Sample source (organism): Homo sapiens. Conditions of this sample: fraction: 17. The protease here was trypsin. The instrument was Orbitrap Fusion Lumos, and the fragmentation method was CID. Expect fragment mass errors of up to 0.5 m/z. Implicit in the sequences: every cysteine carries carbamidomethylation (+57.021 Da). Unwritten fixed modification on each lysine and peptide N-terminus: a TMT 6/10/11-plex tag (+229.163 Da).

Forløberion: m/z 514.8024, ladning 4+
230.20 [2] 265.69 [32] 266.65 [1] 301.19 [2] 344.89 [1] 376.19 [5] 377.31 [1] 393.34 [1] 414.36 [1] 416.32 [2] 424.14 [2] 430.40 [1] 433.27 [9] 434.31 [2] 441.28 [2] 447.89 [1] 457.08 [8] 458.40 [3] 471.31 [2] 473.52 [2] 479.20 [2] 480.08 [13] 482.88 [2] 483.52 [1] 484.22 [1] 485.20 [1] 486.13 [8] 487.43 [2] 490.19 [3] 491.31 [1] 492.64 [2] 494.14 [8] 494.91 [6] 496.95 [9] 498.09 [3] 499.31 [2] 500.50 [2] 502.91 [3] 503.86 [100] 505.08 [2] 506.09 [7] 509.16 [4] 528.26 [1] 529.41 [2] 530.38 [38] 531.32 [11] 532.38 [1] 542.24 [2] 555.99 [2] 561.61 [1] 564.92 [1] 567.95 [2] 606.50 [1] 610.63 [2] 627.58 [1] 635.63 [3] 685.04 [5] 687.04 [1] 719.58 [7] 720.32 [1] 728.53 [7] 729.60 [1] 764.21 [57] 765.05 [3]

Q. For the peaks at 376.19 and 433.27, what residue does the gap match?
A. A gap of 57.08 fits glycine (G), residue mass 57.02.

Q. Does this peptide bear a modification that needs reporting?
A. Yes; oxidation on M3.

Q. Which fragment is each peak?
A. {"y3(2+)": 265.69, "y1": 376.19, "y2": 433.27, "y2 iso1": 434.31, "b3(2+)": 441.28, "y3": 530.38, "y3 iso1": 531.32, "b7(2+)": 635.63, "b8(2+)": 685.04, "b9(2+)": 728.53, "b10(2+)": 764.21}

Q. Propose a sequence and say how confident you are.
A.
1. FKM[Oxidation]PSFGVSAPGK, probability 0.99

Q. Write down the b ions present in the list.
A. b3, b7, b8, b9 and b10.

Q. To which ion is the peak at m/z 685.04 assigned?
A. That's b8(2+) at m/z 685.04, in other words the first 8 residues (FKMPSFGV), charge 2+.

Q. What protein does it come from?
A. Protein AHNAK2 (AHNAK2, Q8IVF2), residues 838 to 850.